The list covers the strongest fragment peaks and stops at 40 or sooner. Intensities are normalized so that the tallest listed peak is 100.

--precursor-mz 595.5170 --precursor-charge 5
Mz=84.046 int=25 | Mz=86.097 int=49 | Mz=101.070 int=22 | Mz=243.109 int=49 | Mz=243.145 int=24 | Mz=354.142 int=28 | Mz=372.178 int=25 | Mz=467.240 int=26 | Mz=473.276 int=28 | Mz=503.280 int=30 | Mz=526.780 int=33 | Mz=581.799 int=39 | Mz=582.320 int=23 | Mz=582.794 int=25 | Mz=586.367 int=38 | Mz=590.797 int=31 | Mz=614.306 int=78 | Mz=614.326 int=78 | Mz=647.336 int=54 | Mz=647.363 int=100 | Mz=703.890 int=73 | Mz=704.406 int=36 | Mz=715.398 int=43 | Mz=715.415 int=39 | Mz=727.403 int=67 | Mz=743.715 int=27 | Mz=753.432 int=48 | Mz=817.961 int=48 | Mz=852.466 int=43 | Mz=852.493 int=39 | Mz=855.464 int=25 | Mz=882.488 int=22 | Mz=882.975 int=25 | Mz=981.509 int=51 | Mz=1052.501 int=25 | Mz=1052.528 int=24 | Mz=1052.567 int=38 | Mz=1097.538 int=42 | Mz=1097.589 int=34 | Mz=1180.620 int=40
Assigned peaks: 473.276 y4+, 586.367 y5+ +L, 715.415 y6+ +E, 852.466 y7+ +H, 981.509 y8+ +E, 1052.567 y9+ +A, 526.780 y9++, 1180.620 y10+ +Q, 590.797 y10++, 703.890 y12++ +IL, 753.432 y13++ +V, 817.961 y14++ +E, 614.306 b5+, 727.403 b6+ +L, 855.464 b7+ +Q, 1097.538 b10+ +GGQ, 581.799 y10-H2O++, 243.109 int. QGG, 372.178 int. LEE, 86.097 immonium L/I, 101.070 immonium Q
Peptide candidates:
#1 KLEDQLQGGQLEEVILQAEHELNLAR [99%]
Mods: none | Formula: C128H213N37O44 | Mass error: -2.7 ppm | Intensity explained: 57% | Bond coverage: 14 of 25 | Protein: NADH dehydrogenase [ubiquinone] 1 alpha subcomplex subunit 5 (NDUFA5, Q16718) | Position in protein: 67-92 | Protein's organism: Homo sapiens

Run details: This sample is of Homo sapiens origin. The peptides come from proteins digested with trypsin. Run on TripleTOF 5600.